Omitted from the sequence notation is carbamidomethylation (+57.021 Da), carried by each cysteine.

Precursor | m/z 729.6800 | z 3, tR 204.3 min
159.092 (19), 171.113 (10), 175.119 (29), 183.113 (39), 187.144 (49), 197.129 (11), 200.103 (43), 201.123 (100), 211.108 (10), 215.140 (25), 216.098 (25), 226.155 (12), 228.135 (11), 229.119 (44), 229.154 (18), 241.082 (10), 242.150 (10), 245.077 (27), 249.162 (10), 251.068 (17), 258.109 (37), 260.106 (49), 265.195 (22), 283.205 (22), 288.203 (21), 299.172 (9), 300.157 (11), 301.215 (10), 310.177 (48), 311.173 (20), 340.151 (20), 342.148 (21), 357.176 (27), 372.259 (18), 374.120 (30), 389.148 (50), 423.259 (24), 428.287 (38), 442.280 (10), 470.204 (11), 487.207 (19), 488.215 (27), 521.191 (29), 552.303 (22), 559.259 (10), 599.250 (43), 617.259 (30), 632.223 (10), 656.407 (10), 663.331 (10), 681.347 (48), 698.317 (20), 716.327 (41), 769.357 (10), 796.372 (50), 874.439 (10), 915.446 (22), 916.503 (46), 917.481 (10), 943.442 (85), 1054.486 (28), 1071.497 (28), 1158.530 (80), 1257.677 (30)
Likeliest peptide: EVMQEVAQLSQFDEELYK isolated at M+1
Probability correct: 0.55
Not ruled out: EVMQEVAQ[Deamidated]LSQFDEELYK (0.35)
A deamidated peptide is hard to tell from a heavier isotope of the unmodified one.
Organism: Homo sapiens
Neutral mass: 2186.018 Da (M+1 peak)
Ions assigned for the leading candidate:
- VA internal, 171.113
- AQ internal, 200.103
- a2, 201.123
- b2-H2O, 211.108
- SQ internal, 216.098
- b2, 229.119
- QL internal, 242.150
- DE internal, 245.077
- QE internal, 258.109
- MQ internal, 260.106
- VAQ internal, 299.172
- EVA internal, 300.157
- y2, 310.177
- b3-H2O, 342.148
- QEV internal, 357.176
- DEE internal, 374.120
- MQE internal, 389.148
- y3, 423.259
- b4-H2O, 470.204
- b4, 488.215
- y4, 552.303
- b5-H2O, 599.250
- b5, 617.259
- y5-H2O, 663.331
- y5, 681.347
- b6-H2O, 698.317
- b6, 716.327
- b7-H2O, 769.357
- y6, 796.372
- y7, 943.442
- y8, 1071.497
- y9, 1158.530

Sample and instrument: The material is from Homo sapiens. Recorded for this sample: material: colon mucosa biopsy (sigmoid); clinical group: ulcerative colitis (non-inflamed tissue); method: nanoLC C18, Q Exactive Plus, positive DDA, label-free. Proteolytic enzyme: trypsin. Peptides were fragmented with HCD.